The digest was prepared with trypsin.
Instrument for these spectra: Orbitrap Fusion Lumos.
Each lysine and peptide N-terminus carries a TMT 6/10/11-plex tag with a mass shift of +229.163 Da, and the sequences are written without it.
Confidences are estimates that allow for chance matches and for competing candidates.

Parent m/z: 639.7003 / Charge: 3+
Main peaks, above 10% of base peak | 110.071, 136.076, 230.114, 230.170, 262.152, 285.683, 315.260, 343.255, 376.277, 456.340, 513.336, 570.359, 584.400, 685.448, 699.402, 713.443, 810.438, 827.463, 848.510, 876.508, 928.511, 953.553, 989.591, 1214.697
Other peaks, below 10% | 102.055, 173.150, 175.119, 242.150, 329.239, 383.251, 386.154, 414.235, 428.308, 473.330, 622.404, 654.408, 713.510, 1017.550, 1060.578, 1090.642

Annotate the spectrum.
- y1 +K, 376.277
- y2 +H, 513.336
- y3 +G, 570.359
- y3++, 285.683
- y4 +E, 699.402
- y5 +Q, 827.463
- y5++, 414.235
- y6 +T, 928.511
- b1 +I, 343.255
- b2 +L, 456.340
- b3 +Q, 584.400
- b4 +E, 713.443
- b5 +Y, 876.508
- b6 +I, 989.591
- b7 +T, 1090.642
- y5-NH3, 810.438
- a1, 315.260
- a4, 685.448
- a5, 848.510
- TQ internal, 230.114
- LQ internal, 242.150
- immonium E, 102.055
- immonium H, 110.071
- immonium Y, 136.076
- cleaved tag, 230.170

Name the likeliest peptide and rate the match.
ILQEYITQEGHK, 0.99

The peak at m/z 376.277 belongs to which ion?
m/z: 376.277 | Ion: y1 | Description: the last residue (K), charge 1+

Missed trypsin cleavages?
Count: 0.

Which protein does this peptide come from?
Adaptor related protein complex 1 subunit mu 1 (AP1M1, A0A8P0SJV2), residues 130 to 141.